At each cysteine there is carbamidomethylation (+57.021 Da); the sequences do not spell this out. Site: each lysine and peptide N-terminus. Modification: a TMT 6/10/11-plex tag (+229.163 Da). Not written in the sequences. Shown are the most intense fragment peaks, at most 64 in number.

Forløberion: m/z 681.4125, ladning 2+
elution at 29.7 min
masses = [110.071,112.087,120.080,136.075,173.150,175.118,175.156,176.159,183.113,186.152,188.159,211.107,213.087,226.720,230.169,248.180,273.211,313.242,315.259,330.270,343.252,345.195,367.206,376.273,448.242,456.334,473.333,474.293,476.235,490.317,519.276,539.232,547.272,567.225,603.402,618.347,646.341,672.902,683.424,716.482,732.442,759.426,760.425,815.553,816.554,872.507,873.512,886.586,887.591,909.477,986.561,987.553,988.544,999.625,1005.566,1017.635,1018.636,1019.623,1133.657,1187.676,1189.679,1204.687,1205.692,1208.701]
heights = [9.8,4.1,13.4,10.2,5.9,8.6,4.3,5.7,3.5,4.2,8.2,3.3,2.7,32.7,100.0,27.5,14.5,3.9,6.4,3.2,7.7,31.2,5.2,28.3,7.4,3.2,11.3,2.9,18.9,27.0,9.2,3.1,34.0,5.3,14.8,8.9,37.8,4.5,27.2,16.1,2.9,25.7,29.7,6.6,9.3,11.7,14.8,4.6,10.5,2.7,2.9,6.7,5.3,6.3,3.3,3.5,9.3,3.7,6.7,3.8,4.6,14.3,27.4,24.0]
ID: DMAVLINK 0.99
Elemental formula: C55[13C]8H110N12[15N]2O16S | Calculated mass: 1360.8154 Da | Error: -3.6 ppm | Explained intensity: 48% | Bond coverage: 7 of 7
Labelled peaks: cleaved tag (230.169); b4 (646.341); b3 (547.272); b1 (345.195); y1 (376.273); y2 (490.317); b5 (759.426); b2 (476.235); y4 (716.482); y3 (603.402); b6 (872.507); a3 (519.276); a4 (618.347); a2 (448.242); y5 (815.553); y6 (886.586); precursor-NH3²⁺ (672.902); y7 (1017.635); b7 (986.561)

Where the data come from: Species: Arabidopsis thaliana. The sample: material: whole seedlings. The peptides come from proteins digested with trypsin. The peptide ions were fragmented by HCD; the mass spectrometer was Q Exactive.